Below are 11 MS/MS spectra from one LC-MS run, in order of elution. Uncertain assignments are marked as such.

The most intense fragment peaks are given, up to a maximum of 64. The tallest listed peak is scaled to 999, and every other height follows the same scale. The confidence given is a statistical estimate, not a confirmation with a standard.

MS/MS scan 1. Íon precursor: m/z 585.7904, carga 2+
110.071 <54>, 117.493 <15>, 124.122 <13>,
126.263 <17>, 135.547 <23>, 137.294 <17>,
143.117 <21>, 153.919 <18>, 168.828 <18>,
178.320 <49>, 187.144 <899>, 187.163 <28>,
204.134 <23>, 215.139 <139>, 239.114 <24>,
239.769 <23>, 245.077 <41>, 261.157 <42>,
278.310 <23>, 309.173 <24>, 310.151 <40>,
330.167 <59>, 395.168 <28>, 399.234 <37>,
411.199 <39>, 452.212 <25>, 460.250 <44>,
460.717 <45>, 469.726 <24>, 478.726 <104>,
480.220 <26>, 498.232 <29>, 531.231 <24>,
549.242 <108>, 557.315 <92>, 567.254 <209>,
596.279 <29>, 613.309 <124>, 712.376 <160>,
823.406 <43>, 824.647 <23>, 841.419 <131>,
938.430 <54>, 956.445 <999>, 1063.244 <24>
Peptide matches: {"TIDEVH[Oxidation]QAGGK": "90%"}
Calculated monoisotopic mass: 1169.5677 Da
Precursor mass error: -1.2 ppm
Intensity explained: 75%
Peak labels:
956.445 y9
187.144 a2
712.376 y7
215.139 b2
841.419 y8
613.309 y6
478.726 y9++
330.167 b3
938.430 y9-H2O
110.071 imm H
460.250 y5
823.406 y8-H2O
261.157 y3
245.077 DE internal
411.199 b7-H2O++
596.279 y6-NH3
469.726 y9-H2O++
204.134 y2

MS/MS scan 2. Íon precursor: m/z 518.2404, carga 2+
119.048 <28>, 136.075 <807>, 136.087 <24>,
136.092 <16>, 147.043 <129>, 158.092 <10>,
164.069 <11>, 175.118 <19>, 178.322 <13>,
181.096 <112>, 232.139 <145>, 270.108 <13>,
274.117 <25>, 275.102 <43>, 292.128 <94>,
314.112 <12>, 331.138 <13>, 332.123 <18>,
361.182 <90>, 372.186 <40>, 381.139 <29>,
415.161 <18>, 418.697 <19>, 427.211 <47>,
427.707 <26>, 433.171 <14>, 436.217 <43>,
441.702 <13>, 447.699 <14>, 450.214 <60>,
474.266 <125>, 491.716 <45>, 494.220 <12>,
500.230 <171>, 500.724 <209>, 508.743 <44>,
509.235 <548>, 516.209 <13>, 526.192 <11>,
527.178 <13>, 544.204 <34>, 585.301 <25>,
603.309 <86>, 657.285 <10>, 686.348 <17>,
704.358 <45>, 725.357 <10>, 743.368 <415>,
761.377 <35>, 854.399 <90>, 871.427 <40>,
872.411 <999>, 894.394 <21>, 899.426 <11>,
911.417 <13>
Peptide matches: {"YQ[Ammonia-loss]GTELEGR": "60%"}
Peak labels:
872.411 y8
136.075 imm Y
509.235 parent-H2O++
743.368 y7-H2O
232.139 y2
474.266 y4
361.182 y3
854.399 y8-H2O
603.309 y5
704.358 y6
275.102 b2
372.186 y7-H2O++
761.377 y7
544.204 b5-H2O
427.707 y8-H2O++
585.301 y5-H2O
175.118 y1
332.123 b3
415.161 b4-H2O
686.348 y6-H2O
433.171 b4
270.108 Q[Ammonia-loss]GT internal
314.112 b3-H2O
158.092 y1-NH3
657.285 b6-H2O

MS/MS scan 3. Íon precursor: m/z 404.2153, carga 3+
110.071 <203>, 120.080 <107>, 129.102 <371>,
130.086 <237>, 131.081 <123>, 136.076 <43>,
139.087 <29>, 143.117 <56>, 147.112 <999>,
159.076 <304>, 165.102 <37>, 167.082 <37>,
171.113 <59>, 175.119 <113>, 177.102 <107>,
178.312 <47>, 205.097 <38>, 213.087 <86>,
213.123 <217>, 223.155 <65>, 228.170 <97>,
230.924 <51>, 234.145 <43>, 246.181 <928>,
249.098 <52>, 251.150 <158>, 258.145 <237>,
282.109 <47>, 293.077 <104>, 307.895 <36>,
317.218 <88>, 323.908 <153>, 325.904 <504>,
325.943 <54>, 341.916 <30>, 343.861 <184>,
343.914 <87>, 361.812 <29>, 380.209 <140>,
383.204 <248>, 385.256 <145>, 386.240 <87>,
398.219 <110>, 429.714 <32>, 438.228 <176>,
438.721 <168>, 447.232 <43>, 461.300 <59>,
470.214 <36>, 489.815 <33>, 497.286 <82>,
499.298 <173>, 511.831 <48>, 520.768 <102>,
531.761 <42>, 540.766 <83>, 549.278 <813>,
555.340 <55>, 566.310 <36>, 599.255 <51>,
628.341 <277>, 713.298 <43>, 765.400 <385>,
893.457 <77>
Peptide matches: {"IGFQHENPLR": "99%"}
Calculated monoisotopic mass: 1209.6255 Da
Precursor mass error: -1.1 ppm
Intensity explained: 34%
Protein: Putative N6-adenine methyltransferase-domain containing protein (FGENESH: predicted gene_10.313, A0A0K3CMB5)
Position in protein: 124-133
Species: Rhodotorula toruloides
Specificity: one end was not made by the enzyme
Peak labels:
549.278 y9++
765.400 y6
628.341 y5
383.204 y6++
110.071 imm H
438.228 y7-H2O++
499.298 y4
438.721 y7-NH3++
385.256 y3
175.119 y1
120.080 imm F
520.768 y8++
540.766 y9-NH3++
893.457 y7
171.113 b2
143.117 a2
447.232 y7++
470.214 GFQH internal

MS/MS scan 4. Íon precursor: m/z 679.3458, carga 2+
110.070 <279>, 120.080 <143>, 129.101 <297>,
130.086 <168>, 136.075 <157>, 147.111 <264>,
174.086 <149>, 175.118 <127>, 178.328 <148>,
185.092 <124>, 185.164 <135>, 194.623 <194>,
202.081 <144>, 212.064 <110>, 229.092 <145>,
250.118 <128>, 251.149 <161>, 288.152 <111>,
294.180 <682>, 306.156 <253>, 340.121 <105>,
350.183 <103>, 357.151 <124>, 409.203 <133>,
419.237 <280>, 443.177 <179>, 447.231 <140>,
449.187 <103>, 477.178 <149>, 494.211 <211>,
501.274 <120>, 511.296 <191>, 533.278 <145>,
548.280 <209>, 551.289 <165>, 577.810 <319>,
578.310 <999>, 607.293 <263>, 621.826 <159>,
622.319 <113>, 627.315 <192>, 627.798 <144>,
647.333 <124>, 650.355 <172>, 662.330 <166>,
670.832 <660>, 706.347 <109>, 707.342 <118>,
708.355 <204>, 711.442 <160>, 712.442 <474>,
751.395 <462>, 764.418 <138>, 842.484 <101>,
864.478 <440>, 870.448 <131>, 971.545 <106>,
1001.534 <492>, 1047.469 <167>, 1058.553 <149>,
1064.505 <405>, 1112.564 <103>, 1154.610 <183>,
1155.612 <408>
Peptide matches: {"NNQHITLQDFK": "99%"}
Calculated monoisotopic mass: 1356.6786 Da
Precursor mass error: -1.2 ppm
Intensity explained: 46%
Specificity: one end was not made by the enzyme
Peak labels:
294.180 y2
670.832 parent-NH3++
1001.534 y8
751.395 y6
864.478 y7
1064.505 b9
129.101 y1-H2O
110.070 imm H
147.111 y1
607.293 b5
494.211 b4
650.355 y5
130.086 y1-NH3
1047.469 b9-NH3
251.149 HI internal
477.178 b4-NH3
229.092 b2
120.080 imm F
409.203 y3
357.151 b3
501.274 y8++
622.319 y10++
212.064 b2-NH3
340.121 b3-NH3
1112.564 y9-NH3

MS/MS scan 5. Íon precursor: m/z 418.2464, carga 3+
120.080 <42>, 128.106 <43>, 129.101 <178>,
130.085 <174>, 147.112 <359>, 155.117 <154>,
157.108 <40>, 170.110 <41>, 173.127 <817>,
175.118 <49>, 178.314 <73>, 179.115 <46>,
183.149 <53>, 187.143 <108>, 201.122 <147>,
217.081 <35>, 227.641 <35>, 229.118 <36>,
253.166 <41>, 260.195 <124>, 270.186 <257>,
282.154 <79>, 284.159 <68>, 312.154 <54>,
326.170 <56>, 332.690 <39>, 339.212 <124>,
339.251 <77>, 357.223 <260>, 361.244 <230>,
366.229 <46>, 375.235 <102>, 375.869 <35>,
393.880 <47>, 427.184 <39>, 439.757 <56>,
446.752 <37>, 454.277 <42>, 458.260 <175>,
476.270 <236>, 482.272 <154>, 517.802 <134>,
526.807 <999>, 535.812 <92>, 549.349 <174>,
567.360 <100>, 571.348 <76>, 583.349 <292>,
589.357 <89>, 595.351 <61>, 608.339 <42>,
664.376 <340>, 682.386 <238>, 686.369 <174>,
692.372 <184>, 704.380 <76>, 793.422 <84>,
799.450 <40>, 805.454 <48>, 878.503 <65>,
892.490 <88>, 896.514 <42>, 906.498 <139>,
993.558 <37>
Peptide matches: {"SIRPLD[Dehydrated]IDTIK": "85%"}
Calculated monoisotopic mass: 1251.7187 Da
Precursor mass error: -1.0 ppm
Intensity explained: 69%
Peak labels:
526.807 y9++
173.127 a2
147.112 y1
664.376 b6
583.349 y10++
357.223 b3
476.270 y4
361.244 y3
129.101 y1-H2O
458.260 y4-H2O
130.085 y1-NH3
686.369 y6
549.349 b5-H2O
201.122 b2
517.802 y9-H2O++
339.212 b3-H2O
260.195 y2
567.360 b5
589.357 y5
892.490 b8
571.348 y5-H2O
878.503 y8-H2O
439.757 y8-H2O++
179.115 b3++
454.277 b4
896.514 y8
170.110 b3-H2O++
799.450 y7
427.184 D[Dehydrated]IDT internal
332.690 b6++
446.752 b8++
229.118 ID internal
227.641 b4++
217.081 DT internal

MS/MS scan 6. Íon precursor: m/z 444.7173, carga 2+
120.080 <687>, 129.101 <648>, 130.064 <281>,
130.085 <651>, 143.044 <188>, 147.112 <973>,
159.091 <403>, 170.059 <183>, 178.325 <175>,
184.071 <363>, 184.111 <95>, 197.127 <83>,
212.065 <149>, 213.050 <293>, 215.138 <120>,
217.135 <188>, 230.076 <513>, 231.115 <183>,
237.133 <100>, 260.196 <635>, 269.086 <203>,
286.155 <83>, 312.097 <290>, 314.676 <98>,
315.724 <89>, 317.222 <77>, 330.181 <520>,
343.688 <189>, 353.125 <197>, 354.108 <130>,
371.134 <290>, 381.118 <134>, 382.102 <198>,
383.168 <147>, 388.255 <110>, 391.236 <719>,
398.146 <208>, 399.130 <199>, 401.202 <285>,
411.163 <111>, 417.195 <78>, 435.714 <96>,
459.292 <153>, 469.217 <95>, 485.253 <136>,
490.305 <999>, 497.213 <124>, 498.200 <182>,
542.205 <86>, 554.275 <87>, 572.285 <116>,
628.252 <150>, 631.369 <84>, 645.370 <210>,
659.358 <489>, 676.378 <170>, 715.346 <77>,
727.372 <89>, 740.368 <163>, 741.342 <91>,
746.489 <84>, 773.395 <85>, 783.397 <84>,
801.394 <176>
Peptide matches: {"N[Ammonia-loss]DWVMIK": "60%"}
Peak labels:
490.305 y4
147.112 y1
391.236 y3
130.085 y1-NH3
129.101 y1-H2O
260.196 y2
330.181 y5-NH3++
659.358 y5-NH3
159.091 imm W
213.050 b2
371.134 a3
399.130 b3
382.102 b3-NH3
231.115 VM internal
498.200 b4
676.378 y5
381.118 b3-H2O
435.714 parent-H2O++
773.395 y6-H2O
286.155 WV internal
417.195 WVM internal

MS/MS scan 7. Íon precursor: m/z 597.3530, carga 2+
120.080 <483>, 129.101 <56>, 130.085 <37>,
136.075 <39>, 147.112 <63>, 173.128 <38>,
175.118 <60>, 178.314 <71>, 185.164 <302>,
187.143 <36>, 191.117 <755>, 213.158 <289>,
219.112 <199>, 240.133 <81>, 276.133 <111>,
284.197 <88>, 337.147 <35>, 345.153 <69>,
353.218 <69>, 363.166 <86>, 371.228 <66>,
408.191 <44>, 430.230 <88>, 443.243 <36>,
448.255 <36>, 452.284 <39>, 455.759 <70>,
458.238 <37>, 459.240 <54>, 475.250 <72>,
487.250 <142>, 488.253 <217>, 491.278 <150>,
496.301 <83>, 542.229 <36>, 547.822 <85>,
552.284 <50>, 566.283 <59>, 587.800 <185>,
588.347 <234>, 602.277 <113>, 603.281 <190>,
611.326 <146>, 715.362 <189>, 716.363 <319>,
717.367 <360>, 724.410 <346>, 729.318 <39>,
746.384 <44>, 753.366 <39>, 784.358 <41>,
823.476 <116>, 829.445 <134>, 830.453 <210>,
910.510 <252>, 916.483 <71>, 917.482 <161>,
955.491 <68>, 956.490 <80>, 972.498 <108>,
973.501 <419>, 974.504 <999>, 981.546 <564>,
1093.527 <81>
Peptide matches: {"VLASVLDAHLR": "99%"}
Calculated monoisotopic mass: 1192.6928 Da
Precursor mass error: -1.1 ppm
Intensity explained: 30%
Specificity: one end was not made by the enzyme
Peak labels:
981.546 y9
724.410 y6
185.164 a2
213.158 b2
910.510 y8
588.347 parent-H2O++
491.278 y9++
611.326 y5
823.476 y7
284.197 b3
547.822 y10++
496.301 y4
455.759 y8++
353.218 b4-H2O
371.228 b4
175.118 y1
452.284 b5-H2O

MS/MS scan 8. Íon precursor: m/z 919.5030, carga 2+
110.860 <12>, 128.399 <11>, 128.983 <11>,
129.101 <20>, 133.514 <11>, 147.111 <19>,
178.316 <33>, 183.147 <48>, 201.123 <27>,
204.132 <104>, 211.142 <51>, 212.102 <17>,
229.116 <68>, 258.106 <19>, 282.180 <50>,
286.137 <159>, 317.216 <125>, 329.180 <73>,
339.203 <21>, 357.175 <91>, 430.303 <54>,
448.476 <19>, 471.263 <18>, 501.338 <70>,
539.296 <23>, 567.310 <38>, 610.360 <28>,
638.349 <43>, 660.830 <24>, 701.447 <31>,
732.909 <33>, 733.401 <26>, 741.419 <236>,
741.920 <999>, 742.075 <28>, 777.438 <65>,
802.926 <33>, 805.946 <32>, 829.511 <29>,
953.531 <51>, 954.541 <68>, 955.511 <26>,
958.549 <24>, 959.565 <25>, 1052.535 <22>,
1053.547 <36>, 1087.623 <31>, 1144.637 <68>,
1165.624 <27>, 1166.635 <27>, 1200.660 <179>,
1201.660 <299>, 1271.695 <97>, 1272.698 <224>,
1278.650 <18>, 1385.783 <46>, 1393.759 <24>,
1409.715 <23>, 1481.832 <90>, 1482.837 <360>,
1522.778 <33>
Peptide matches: {"VEGAPLAGGQQ[Deamidated]QSIAILGK": "90%"}
Calculated monoisotopic mass: 1836.9945 Da
Precursor mass error: -1.7 ppm
Intensity explained: 37%
Peak labels:
741.419 y15++
1200.660 y12
286.137 b3
317.216 y3
204.132 y2
1271.695 y13
357.175 b4
1481.832 y15
329.180 a4
501.338 y5
229.116 b2
430.303 y4
282.180 APL internal
638.349 b7
567.310 b6
732.909 y15-NH3++
701.447 y7
829.511 y8
201.123 a2
958.549 y9
339.203 GAPL internal
129.101 y1-H2O
147.111 y1
258.106 EGA internal
471.263 y9-NH3++

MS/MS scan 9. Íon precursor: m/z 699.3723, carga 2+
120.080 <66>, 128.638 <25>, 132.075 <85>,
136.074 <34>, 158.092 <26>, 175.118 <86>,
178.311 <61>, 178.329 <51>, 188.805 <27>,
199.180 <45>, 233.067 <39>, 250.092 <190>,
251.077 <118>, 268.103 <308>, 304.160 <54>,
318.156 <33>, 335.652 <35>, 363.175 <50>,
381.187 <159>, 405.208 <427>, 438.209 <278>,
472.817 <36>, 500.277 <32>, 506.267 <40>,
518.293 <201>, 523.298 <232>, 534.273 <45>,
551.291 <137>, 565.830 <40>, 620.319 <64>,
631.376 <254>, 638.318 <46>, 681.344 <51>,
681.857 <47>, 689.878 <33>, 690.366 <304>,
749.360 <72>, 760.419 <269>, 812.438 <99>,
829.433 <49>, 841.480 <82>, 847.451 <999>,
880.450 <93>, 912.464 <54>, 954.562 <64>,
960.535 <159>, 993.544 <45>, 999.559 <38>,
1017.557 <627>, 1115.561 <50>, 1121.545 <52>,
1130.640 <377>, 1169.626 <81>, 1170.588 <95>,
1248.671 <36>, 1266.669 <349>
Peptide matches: {"NH[Oxidation]LGLSELITER": "75%"}
Peak labels:
847.451 y7
1017.557 y9
405.208 y3
1130.640 y10
1266.669 y11-NH3
268.103 b2
690.366 parent-H2O++
438.209 b4
760.419 y6
631.376 y5
523.298 a5
518.293 y4
250.092 b2-H2O
381.187 b3
960.535 y8
551.291 b5
251.077 b2-NH3
880.450 b8
175.118 y1
749.360 b7-H2O
620.319 b6-H2O
304.160 y2
363.175 b3-H2O
829.433 y7-H2O
638.318 b6
993.544 b9
500.277 y4-H2O
158.092 y1-NH3

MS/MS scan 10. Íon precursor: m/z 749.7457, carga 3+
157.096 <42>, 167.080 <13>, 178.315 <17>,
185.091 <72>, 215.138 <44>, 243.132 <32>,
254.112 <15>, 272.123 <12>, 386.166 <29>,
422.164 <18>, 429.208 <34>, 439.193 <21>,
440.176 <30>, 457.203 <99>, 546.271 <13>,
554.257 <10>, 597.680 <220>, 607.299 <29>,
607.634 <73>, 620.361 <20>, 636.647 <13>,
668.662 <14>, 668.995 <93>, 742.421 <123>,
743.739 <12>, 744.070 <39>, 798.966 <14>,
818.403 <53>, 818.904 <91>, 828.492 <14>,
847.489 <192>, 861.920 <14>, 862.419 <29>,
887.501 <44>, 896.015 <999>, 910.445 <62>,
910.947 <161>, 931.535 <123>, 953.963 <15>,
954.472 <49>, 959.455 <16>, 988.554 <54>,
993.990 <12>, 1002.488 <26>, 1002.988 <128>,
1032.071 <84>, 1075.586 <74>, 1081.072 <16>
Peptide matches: {"PSSNAPPLPFPSARPLSTVVGR": "90%"}
Calculated monoisotopic mass: 2246.2172 Da
Precursor mass error: -0.8 ppm
Intensity explained: 64%
Protein: Uncharacterized protein (AAT19DRAFT_9027, A0A2T0AIY8)
Position in protein: 1011-1032
Species: Rhodotorula toruloides
Peak labels:
896.015 y17++
847.489 y16++
742.421 y14++
931.535 y18++
457.203 b5
1032.071 y20++
1075.586 y21++
185.091 b2
988.554 y19++
887.501 y17-NH3++
157.096 a2
744.070 parent-NH3+++
429.208 a5
440.176 b5-NH3
386.166 b4
439.193 b5-H2O
620.361 y12++
254.112 b3-H2O
798.966 y15++
828.492 y8
167.080 b2-H2O
743.739 parent-H2O+++
272.123 b3
554.257 b6

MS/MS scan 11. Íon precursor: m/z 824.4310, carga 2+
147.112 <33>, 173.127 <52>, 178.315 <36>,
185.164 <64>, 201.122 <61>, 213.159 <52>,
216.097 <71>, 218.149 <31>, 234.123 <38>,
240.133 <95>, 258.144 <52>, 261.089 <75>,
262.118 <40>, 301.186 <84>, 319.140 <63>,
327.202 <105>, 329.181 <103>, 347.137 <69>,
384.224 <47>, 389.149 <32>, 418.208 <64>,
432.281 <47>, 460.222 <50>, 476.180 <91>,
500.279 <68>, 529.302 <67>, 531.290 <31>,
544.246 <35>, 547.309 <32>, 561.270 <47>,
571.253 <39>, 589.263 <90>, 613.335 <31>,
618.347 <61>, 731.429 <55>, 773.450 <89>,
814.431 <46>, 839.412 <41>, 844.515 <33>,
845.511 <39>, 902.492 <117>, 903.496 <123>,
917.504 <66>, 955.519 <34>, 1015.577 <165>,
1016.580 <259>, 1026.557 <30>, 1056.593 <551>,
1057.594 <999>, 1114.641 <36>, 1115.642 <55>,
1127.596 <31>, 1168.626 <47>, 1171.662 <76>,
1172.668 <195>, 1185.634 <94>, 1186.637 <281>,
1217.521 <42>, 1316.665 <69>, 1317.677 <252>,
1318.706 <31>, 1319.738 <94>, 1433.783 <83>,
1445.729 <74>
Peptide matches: {"LSGAMEPDLLADTLAK isolated at M+3": "99%"}
Calculated monoisotopic mass: 1643.8440 Da
Intensity explained: 58%
Protein: mRNA transport regulator 3 (FGENESH: predicted gene_2.71, A0A0K3CCZ3)
Position in protein: 227-242
Species: Rhodotorula toruloides
Peak labels:
1057.594 y10 isotope
1056.593 y10
1186.637 y11 isotope
1317.677 y12 isotope
329.181 b4
240.133 b3-H2O
1185.634 y11
589.263 b6
301.186 a4
216.097 SGA internal
347.137 SGAM internal
1316.665 y12
529.302 y5-H2O
618.347 y6
201.122 b2
731.429 y7
173.127 a2
258.144 b3
460.222 b5
561.270 a6
432.281 y4
571.253 b6-H2O
845.511 y8 isotope
844.515 y8
147.112 y1
547.309 y5
389.149 GAME internal
218.149 y2

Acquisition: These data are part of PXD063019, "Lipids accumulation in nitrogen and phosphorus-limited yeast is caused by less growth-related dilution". Species in the dataset: Yarrowia lipolytica and Rhodotorula toruloides. Sample details: strain: IFO0880; material: cells; method: label-free data-dependent acquisition, Orbitrap Fusion Lumos. Proteins were proteolysed with trypsin. Fragmentation = HCD.